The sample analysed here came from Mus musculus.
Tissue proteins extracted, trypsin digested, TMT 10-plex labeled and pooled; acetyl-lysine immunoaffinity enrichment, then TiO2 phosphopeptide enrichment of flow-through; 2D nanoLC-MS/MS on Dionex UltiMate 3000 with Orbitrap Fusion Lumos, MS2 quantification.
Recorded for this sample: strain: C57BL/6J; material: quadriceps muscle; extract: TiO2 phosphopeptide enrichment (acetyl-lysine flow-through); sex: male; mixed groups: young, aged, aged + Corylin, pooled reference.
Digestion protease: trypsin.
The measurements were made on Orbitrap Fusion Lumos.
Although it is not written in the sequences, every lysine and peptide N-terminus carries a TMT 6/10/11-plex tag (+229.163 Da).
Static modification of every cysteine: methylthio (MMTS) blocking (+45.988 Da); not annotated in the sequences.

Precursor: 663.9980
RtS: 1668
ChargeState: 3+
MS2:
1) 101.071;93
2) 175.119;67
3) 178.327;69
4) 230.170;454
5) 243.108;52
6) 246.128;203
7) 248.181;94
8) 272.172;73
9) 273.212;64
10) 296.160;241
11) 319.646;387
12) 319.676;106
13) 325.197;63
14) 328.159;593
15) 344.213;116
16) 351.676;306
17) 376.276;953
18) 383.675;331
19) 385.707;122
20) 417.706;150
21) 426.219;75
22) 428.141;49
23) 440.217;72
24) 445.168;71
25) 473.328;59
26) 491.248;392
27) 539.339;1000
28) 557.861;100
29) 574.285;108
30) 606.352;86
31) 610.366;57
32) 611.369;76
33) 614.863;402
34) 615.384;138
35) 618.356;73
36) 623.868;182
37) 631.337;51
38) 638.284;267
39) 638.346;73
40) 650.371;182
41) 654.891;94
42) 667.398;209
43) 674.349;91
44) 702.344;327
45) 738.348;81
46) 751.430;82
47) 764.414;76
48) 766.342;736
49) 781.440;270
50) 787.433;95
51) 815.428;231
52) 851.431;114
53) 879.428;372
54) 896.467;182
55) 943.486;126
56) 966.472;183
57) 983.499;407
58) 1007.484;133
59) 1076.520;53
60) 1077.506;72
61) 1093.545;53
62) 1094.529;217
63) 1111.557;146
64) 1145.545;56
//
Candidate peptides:
- NM[Oxidation]M[Oxidation]QIQSDNQYK - 0.99
Modified residues: oxidation on M2 and oxidation on M3
Chemical formula: C77[13C]8H138N20[15N]2O28S2
Theoretical neutral mass: 1988.9701 Da
Bond coverage: 11 of 11
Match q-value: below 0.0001
Protein match: Nebulin (Neb, A0A571BF58)
Species: Mus musculus
Measured neutral mass: 1988.972 Da
Order not shown by the fragments: none
Peak annotations: 539.339 -> y2 | 376.276 -> y1 | 766.342 -> b4 | 230.170 -> whole tag | 983.499 -> y6 | 491.248 -> b2 | 879.428 -> b5 | 702.344 -> b4-CH4SO | 781.440 -> y4 | 638.284 -> b3 | 815.428 -> b5-CH4SO | 667.398 -> y3 | 966.472 -> y6-NH3 | 896.467 -> y5 | 650.371 -> y3-NH3 | 1111.557 -> y7 | 1007.484 -> b6 | 943.486 -> b6-CH4SO | 344.213 -> b1 | 851.431 -> a5 | 574.285 -> b3-CH4SO | 101.071 -> imm Q | 738.348 -> a4 | 764.414 -> y4-NH3 | 445.168 -> int QSDN | 1145.545 -> b8-CH4SO | 1093.545 -> y7-H2O | 243.108 -> int NQ